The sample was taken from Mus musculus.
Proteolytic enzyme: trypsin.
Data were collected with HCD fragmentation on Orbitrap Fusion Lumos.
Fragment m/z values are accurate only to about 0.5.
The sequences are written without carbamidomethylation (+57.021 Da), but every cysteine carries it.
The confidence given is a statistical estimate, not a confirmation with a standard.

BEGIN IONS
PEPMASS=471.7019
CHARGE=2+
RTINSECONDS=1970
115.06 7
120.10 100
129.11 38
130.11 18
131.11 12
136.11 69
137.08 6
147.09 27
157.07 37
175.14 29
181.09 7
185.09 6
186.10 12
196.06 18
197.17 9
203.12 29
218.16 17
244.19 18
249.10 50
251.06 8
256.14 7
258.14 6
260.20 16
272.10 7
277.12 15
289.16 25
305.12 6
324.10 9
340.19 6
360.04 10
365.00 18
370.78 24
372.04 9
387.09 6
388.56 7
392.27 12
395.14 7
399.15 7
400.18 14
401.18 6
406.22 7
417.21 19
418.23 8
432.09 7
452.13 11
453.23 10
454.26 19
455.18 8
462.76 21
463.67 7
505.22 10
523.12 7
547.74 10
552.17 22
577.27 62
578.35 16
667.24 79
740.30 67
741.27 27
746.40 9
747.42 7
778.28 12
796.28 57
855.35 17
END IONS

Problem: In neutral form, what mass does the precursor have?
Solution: Neutral mass = 2 × (m/z − 1.00728) = 941.389 Da.

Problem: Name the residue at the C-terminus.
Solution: K, lysine.

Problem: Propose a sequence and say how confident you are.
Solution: SDYCQAAK, 0.99

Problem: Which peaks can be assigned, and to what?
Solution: {"129.11": "y1-H2O", "136.11": "Y immonium", "147.09": "y1", "175.14": "a2", "185.09": "b2-H2O", "203.12": "b2", "218.16": "y2", "272.10": "y3-NH3", "289.16": "y3", "370.78": "y6 2+", "400.18": "y4-NH3", "417.21": "y4", "462.76": "p-H2O 2+", "577.27": "y5", "578.35": "y5 iso1", "740.30": "y6", "741.27": "y6 iso1", "778.28": "b7-H2O", "796.28": "b7", "855.35": "y7"}

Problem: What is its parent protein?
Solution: DNA-dependent protein kinase catalytic subunit (Prkdc, P97313), residues 2964 to 2971.